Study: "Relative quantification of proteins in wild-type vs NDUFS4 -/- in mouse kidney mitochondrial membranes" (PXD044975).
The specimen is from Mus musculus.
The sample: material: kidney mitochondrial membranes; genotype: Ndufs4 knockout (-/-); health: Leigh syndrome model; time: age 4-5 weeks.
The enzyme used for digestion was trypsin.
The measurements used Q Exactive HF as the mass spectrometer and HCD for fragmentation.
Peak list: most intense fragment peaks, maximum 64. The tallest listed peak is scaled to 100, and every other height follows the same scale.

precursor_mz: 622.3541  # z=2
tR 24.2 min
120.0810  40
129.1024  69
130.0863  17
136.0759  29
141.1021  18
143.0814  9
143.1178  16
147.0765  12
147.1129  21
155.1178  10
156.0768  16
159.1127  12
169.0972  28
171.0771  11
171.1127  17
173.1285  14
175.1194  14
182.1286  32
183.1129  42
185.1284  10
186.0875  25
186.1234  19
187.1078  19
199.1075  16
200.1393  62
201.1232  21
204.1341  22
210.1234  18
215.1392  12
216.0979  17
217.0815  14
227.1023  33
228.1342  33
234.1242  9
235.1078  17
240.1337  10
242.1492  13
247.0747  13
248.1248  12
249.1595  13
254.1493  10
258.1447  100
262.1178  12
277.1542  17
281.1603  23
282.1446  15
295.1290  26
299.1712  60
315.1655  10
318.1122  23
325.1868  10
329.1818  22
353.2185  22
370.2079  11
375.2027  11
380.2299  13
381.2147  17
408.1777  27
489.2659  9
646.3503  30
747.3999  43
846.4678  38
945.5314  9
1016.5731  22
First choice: QVAVVTGGGTGIGK
Posterior probability: 0.99
Modifications: none | Molecular formula: C53H94N16O18 | Calculated mass: 1242.6932 Da | Precursor mass error: +0.4 ppm | Matched intensity: 50% | Bond coverage: 7 of 13 | Observed mass: 1242.694 Da | Cleavage: one end was not made by the enzyme | Stretches of unproven order: Q1-V2, G7-I12
Peak identities: 147.1129 = y1 | 204.1341 = y2 | 646.3503 = y8 | 747.3999 = y9 | 846.4678 = y10 | 945.5314 = y11 | 1016.5731 = y12 | 228.1342 = b2 | 299.1712 = b3 | 129.1024 = y1-H2O | 130.0863 = y1-NH3 | 186.1234 = y2-H2O | 187.1078 = y2-NH3 | 315.1655 = y8-NH3++ | 210.1234 = b2-H2O | 281.1603 = b3-H2O | 282.1446 = b3-NH3 | 380.2299 = b4-H2O | 381.2147 = b4-NH3 | 200.1393 = a2 | 216.0979 = int TGG | 240.1337 = int VTG-H2O | 258.1447 = int VTG | 329.1818 = int GTGI